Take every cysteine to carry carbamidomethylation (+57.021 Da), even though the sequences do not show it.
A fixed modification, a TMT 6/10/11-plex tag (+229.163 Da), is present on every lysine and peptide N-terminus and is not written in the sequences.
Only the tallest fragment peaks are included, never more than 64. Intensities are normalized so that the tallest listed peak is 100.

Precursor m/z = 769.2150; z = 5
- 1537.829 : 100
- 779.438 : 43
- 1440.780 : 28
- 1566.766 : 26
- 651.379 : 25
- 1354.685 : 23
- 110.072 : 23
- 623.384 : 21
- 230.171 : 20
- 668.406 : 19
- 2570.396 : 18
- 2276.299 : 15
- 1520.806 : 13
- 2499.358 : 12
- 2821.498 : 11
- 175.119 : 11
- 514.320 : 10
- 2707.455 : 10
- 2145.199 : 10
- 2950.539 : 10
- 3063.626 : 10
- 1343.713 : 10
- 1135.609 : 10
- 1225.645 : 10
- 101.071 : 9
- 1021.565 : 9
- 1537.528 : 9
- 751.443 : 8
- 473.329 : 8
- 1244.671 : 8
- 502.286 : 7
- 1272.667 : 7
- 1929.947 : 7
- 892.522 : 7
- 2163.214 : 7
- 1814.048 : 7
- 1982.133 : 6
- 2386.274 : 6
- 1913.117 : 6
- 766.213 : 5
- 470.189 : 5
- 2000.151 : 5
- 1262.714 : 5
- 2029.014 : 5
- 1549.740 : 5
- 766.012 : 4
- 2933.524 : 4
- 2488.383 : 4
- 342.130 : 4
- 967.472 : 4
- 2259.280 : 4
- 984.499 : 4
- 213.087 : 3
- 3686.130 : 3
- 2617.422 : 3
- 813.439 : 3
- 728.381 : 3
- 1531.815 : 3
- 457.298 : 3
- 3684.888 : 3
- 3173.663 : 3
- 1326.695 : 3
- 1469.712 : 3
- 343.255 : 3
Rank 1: LNGHQLENHALKVSYIPDEQIAQGPENGRR (99%)
PTMs: only the fixed ones; Elemental formula: C161[13C]8H271N49[15N]2O51; Monoisotopic mass: 3841.0389 Da; Explained intensity: 70%; Protein: Insulin-like growth factor 2 mRNA-binding protein 1 (IGF2BP1, Q9NZI8); Position in protein: 139-168; Residues whose order the peaks leave open: Q20-I21, A22-G24, P25-E26, N27-R29
Marked peaks: 779.438 (b5+), 1566.766 (y14+), 651.379 (b4+), 1354.685 (y12+), 110.072 (Imm-H), 623.384 (a4+), 230.171 (cleaved tag), 2570.396 (y21+), 2276.299 (b16+), 2499.358 (y20+), 2821.498 (y23+), 175.119 (y1+), 514.320 (b3+), 2707.455 (y22+), 2145.199 (b15-H2O+), 2950.539 (y24+), 3063.626 (y25+), 1343.713 (b10+), 1135.609 (b8+), 1225.645 (y11+), 101.071 (Imm-Q), 1021.565 (b7+), 751.443 (a5+), 1244.671 (a9+), 502.286 (y4+), 1272.667 (b9+), 1929.947 (y17+), 892.522 (b6+), 2163.214 (b15+), 1814.048 (b12+), 1982.133 (b14-H2O+), 2386.274 (y19+), 1913.117 (b13+), 470.189 (int(PDEQ)), 2000.151 (b14+), 2029.014 (y18+), 1549.740 (y14-NH3+), 2933.524 (y24-NH3+), 2488.383 (b18+), 342.130 (int(PDE)), 967.472 (y9-NH3+), 2259.280 (b16-NH3+), 984.499 (y9+), 213.087 (int(PD)), 2617.422 (b19+), 728.381 (y6+), 457.298 (b2+), 3173.663 (y26-H2O+), 1469.712 (y13+), 343.255 (b1+)

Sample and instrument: Sample origin: Homo sapiens. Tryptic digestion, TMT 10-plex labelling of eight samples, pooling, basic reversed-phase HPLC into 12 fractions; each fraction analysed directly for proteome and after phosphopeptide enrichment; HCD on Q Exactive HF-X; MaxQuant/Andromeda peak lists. Sample conditions: strain: iPSC line with NKX2-1 GFP and SFTPC tdTomato reporters; material: iPSC-derived alveolar epithelial type 2 cells; genotype: doxycycline-inducible KRAS G12D in AAVS1; extract: whole proteome; tmt mix: doxycycline vs vehicle. Proteins were subjected to digestion with trypsin. Acquired on Q Exactive HF-X. Charge deconvolution was applied to those fragments whose charge was readable.